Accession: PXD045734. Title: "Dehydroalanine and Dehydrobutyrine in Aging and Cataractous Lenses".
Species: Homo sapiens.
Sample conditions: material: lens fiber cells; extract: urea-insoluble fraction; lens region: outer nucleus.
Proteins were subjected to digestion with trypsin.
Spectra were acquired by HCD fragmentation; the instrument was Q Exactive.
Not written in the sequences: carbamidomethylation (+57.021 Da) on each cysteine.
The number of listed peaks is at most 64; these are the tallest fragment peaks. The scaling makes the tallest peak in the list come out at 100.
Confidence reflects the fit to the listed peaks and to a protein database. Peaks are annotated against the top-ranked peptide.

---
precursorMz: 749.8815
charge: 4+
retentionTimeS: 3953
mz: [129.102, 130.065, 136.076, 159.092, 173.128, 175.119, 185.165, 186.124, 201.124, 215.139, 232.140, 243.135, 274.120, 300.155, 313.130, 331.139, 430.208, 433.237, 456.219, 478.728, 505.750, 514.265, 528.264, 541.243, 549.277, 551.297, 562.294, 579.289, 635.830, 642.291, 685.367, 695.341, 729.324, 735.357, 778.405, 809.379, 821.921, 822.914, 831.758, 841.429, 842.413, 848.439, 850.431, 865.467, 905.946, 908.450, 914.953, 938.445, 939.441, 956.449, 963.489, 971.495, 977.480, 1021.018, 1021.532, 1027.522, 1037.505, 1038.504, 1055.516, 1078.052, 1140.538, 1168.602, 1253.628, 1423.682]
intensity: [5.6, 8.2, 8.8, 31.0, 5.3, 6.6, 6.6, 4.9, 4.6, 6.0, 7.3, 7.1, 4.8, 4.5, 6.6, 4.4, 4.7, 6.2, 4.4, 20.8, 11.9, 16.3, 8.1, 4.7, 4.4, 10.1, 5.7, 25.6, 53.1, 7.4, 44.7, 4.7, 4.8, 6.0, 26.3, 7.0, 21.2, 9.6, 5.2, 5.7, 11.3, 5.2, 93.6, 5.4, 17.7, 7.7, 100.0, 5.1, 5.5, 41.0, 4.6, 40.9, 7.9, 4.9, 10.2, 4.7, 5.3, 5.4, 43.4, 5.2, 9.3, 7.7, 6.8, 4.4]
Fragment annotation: 175.119 = y1, 232.140 = y2, 865.467 = y7, 433.237 = y7^2+, 579.289 = y9^2+, 635.830 = y10^2+, 685.367 = y11^2+, 778.405 = y12^2+, 821.921 = y13^2+, 850.431 = y14^2+, 914.953 = y15^2+, 971.495 = y16^2+, 1078.052 = y18^2+, 642.291 = b5, 729.324 = b6, 842.413 = b7, 956.449 = b8, 478.728 = b8^2+, 1055.516 = b9, 528.264 = b9^2+, 1168.602 = b10, 735.357 = y6-NH3, 848.439 = y7-NH3, 977.480 = y8-NH3, 1140.538 = y9-NH3, 1253.628 = y10-NH3, 841.429 = y14-H2O^2+, 905.946 = y15-H2O^2+, 938.445 = b8-H2O, 1037.505 = b9-H2O, 1423.682 = b13-H2O, 1027.522 = a9, 173.128 = internal SL-CO, 201.124 = internal SL, 215.139 = internal EI-CO, 243.135 = internal EI, 274.120 = internal SW, 300.155 = internal LEG, 313.130 = internal GSW-H2O, 331.139 = internal GSW, 430.208 = internal GSWV, 136.076 = Imm-Y, 159.092 = Imm-W, 939.441 = b8-H2O M+1, 1038.504 = b9-H2O M+1
ID: FN(+0.98)EIHSLNVLEGSWVLYELSNYRGR
Probability correct: 95%
Modified residues: deamidation on N2
Theoretical neutral mass: 2995.4828 Da
Precursor mass error: +4.7 ppm
Share of listed intensity explained: 85%
Cleavages seen: 15 of 24
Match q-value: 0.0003
Observed mass: 2995.497 Da